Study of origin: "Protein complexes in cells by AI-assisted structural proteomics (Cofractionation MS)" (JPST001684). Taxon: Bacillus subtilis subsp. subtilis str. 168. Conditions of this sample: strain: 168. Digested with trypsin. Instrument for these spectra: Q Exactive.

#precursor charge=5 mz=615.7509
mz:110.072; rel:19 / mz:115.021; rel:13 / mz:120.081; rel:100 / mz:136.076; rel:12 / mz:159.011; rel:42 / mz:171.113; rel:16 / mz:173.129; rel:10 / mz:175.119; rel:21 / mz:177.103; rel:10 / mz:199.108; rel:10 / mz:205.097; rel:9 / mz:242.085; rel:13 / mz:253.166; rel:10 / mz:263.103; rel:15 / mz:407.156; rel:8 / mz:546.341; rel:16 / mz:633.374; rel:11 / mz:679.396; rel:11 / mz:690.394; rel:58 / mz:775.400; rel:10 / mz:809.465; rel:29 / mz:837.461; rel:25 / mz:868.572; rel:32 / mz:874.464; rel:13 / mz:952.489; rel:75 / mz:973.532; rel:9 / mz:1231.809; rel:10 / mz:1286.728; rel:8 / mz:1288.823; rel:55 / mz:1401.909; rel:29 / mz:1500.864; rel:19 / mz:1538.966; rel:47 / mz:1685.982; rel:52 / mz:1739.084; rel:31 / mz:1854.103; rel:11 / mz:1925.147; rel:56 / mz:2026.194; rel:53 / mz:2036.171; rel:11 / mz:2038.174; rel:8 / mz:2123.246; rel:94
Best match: IRLYSGFDPTADSLHIGHLLPILTLRR, probability 0.99
Calculated monoisotopic mass: 3073.7189 Da; Explained intensity: 80%; Cleavages seen: 15 of 26; Source protein: Tyrosine--tRNA ligase 1 (tyrS1, P22326); Position in protein: 32-58; Taxon: Bacillus subtilis; Residues the ladder does not order: I1-Y4, S13-L14, H18-L20, P21-R26
Explained peaks: Imm-H = 110.07, Imm-F = 120.08, Imm-Y = 136.08, internal IG = 171.11, y1 = 175.12, internal GF-CO = 177.10, internal PT = 199.11, internal GF = 205.10, b2-NH3 = 253.17, internal FD = 263.10, internal SGFD = 407.16, b4 = 546.34, b5 = 633.37, b6 = 690.39, a7 = 809.47, b7 = 837.46, y7 = 868.57, b8 = 952.49, y10 = 1231.81, y11 = 1288.82, y12 = 1401.91, y13 = 1538.97, y15 = 1739.08, y16 = 1854.10, y17 = 1925.15, y18 = 2026.19, y19 = 2123.25